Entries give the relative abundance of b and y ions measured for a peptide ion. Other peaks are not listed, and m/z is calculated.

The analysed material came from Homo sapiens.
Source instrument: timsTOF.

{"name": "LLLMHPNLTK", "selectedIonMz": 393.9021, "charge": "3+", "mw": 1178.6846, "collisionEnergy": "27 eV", "ions": [[227.175, 782, "b2"], [248.160, 505, "y2"], [340.259, 477, "b3"], [355.203, 999, "y6++"], [361.245, 394, "y3"], [475.287, 516, "y4"], [477.266, 161, "y8++"], [533.807, 500, "y9++"], [572.340, 488, "y5"], [709.399, 932, "y6"], [819.455, 283, "b7"], [840.440, 216, "y7"], [953.524, 244, "y8"]]}

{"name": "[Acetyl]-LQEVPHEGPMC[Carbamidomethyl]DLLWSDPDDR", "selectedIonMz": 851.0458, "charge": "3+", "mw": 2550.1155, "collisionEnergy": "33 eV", "ions": [[284.160, 328, "b2"], [290.146, 276, "y2"], [413.203, 245, "b3"], [445.686, 416, "y7++"], [502.226, 999, "y4"], [502.228, 423, "y8++"], [512.271, 293, "b4"], [515.254, 468, "b9++"], [580.774, 245, "b10++"], [609.324, 349, "b5"], [616.283, 248, "y10++"], [617.253, 314, "y5"], [660.789, 84, "b11++"], [696.298, 220, "y11++"], [704.285, 573, "y6"], [718.303, 224, "b12++"], [746.383, 283, "b6"], [774.845, 171, "b13++"], [810.345, 213, "y13++"], [831.387, 346, "b14++"], [838.856, 230, "y14++"], [875.426, 157, "b7"], [890.364, 374, "y7"], [924.426, 384, "b15++"], [932.447, 395, "b8"], [971.907, 276, "y16++"], [1003.448, 423, "y8"], [1020.433, 594, "y17++"], [1025.456, 185, "b17++"], [1069.967, 168, "y18++"], [1116.532, 101, "y9"], [1134.488, 318, "y19++"], [1160.541, 175, "b10"], [1198.518, 307, "y20++"], [1231.559, 168, "y10"], [1391.590, 262, "y11"], [1435.598, 217, "b12"], [1548.682, 129, "b13"], [1661.766, 129, "b14"]]}

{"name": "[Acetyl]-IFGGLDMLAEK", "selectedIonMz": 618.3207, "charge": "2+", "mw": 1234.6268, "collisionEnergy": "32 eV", "ions": [[347.193, 629, "y3"], [360.192, 455, "b3"], [417.213, 407, "b4"], [460.277, 460, "y4"], [591.317, 338, "y5"], [645.324, 597, "b6"], [706.344, 344, "y6"], [776.365, 275, "b7"], [819.428, 275, "y7"], [876.450, 999, "y8"], [933.471, 624, "y9"], [960.486, 322, "b9"], [1080.539, 518, "y10"]]}